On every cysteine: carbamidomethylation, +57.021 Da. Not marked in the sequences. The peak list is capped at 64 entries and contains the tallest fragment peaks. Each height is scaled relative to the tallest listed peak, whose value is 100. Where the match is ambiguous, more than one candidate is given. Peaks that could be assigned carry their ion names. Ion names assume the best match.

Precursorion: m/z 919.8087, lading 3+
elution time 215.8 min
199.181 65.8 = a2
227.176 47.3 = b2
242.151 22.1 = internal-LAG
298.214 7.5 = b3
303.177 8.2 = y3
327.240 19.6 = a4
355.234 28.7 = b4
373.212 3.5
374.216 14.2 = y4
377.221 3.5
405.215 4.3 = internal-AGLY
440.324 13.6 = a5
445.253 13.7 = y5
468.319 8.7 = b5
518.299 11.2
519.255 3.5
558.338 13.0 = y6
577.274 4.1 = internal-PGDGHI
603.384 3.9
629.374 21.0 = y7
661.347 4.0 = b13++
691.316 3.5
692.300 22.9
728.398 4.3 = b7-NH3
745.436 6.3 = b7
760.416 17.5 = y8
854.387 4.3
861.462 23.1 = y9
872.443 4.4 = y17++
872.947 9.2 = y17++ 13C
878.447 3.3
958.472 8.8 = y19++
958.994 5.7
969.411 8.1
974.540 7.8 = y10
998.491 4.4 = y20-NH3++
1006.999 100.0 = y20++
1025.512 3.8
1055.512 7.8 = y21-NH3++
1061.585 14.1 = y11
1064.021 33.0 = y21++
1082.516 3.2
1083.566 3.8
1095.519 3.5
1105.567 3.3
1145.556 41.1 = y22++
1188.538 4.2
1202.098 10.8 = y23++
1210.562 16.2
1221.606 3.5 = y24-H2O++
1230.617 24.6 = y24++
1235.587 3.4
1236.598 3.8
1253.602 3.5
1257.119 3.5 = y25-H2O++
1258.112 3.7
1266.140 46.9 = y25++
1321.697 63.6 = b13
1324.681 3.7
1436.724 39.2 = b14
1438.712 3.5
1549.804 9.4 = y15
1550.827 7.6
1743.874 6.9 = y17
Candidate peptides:
#1 ILAGLYNPGDGHIDPYSLTMALAAGAR, probability 99%
Modified residues: none
Chemical formula: C123H193N33O37S
Mass error: +3.1 ppm
Intensity explained: 85%
Bonds covered: 20 of 26
Source protein: Dimethylglycine dehydrogenase, mitochondrial (Dmgdh, Q9DBT9)
Species: Mus musculus
Precursor neutral mass: 2756.404 Da

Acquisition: Source species: Mus musculus. Conditions of this sample: material: primary hepatocytes; genotype: liver-specific Cluh knockout. Peptides were produced with trypsin as the protease. Spectra were recorded on Q Exactive using HCD fragmentation.